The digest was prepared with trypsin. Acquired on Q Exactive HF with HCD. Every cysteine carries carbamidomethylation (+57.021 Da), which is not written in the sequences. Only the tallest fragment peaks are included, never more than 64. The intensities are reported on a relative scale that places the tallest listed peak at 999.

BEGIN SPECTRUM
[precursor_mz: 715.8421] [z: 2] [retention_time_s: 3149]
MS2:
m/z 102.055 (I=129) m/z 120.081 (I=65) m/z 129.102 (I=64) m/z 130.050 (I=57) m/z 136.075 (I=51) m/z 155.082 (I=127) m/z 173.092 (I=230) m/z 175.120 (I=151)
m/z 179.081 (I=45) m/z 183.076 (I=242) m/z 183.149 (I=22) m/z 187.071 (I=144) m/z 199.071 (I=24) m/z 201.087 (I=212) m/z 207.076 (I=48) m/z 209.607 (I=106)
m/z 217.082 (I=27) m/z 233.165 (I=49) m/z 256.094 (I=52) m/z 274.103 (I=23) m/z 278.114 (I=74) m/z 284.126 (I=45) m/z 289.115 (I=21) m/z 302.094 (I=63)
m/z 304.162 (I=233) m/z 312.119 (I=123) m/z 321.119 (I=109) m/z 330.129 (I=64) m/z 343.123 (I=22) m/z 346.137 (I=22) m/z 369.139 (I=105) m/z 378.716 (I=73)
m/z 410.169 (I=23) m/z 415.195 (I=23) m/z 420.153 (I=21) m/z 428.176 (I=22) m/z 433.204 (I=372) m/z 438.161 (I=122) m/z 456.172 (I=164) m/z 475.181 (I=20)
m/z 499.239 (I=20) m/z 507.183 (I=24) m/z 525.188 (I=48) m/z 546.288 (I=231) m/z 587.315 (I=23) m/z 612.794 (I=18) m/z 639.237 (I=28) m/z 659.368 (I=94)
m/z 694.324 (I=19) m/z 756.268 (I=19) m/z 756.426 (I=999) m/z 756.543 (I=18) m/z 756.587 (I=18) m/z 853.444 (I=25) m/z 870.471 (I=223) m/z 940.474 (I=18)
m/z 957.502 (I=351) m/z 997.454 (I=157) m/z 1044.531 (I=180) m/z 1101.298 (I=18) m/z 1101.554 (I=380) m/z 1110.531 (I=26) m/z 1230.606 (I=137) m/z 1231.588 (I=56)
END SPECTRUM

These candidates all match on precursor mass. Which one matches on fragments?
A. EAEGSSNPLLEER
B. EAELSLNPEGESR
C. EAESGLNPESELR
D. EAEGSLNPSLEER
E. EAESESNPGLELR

A, sequence EAEGSSNPLLEER. Matching the b and y ions to the spectrum gives 14 for A, 5 for B, 6 for C, 10 for D and 5 for E.

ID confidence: confident
What each peak is: {"102.055": "a1", "173.092": "a2", "175.120": "y1", "183.076": "b2-H2O", "187.071": "int(EG)", "201.087": "b2", "256.094": "int(EGS-H2O)", "274.103": "int(EGS)", "289.115": "int(SSN)", "304.162": "y2", "312.119": "b3-H2O", "330.129": "b3", "346.137": "int(GSSN)", "369.139": "b4-H2O", "378.716": "y6^2+", "415.195": "y3-H2O", "433.204": "y3", "456.172": "b5-H2O", "546.288": "y4", "659.368": "y5", "756.426": "y6", "853.444": "y7-NH3", "870.471": "y7", "940.474": "y8-NH3", "957.502": "y8", "1044.531": "y9", "1101.554": "y10", "1230.606": "y11"}